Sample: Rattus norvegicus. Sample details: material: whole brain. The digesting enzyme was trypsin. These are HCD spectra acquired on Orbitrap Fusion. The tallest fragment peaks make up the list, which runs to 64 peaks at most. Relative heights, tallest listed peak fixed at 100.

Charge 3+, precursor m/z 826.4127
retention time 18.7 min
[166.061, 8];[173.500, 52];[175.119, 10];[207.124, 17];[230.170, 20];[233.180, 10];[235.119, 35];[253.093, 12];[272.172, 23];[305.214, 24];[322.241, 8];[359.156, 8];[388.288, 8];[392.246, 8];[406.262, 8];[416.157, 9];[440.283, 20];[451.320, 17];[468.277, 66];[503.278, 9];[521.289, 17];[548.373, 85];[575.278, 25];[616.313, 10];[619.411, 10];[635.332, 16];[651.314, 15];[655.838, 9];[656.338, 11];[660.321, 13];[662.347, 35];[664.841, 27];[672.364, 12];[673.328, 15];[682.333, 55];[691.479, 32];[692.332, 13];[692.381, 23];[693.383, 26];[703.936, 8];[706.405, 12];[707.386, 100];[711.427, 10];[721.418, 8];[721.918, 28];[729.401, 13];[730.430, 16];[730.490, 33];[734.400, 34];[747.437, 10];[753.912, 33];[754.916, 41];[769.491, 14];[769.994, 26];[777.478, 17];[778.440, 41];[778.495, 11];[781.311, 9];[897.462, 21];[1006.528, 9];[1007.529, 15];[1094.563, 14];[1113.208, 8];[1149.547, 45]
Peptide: [TMTpro]-SEGGVYHDPHSDDGTAPK[TMTpro] (99%)
Monoisotopic mass: 2476.2116 Da
Mass error: +1.9 ppm
Explained intensity: 32%
Bonds covered: 13 of 17
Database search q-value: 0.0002
Fragment annotation:
m/z 548.373: y2+
m/z 1149.547: b8+
m/z 734.400: b5+
m/z 664.841: y10++
m/z 575.278: b8++
m/z 305.214: intact tag
m/z 897.462: b6+
m/z 777.478: y5+
m/z 521.289: b2+
m/z 451.320: y1+
m/z 635.332: b4+
m/z 1007.529: y7+
m/z 1094.563: y8+
m/z 692.332: b10++
m/z 706.405: a5+
m/z 656.338: y10-H2O++ iso1
m/z 616.313: y9++
m/z 619.411: y3+
m/z 503.278: b2-H2O+
m/z 655.838: y10-H2O++
m/z 416.157: internal YHD
m/z 392.246: b1+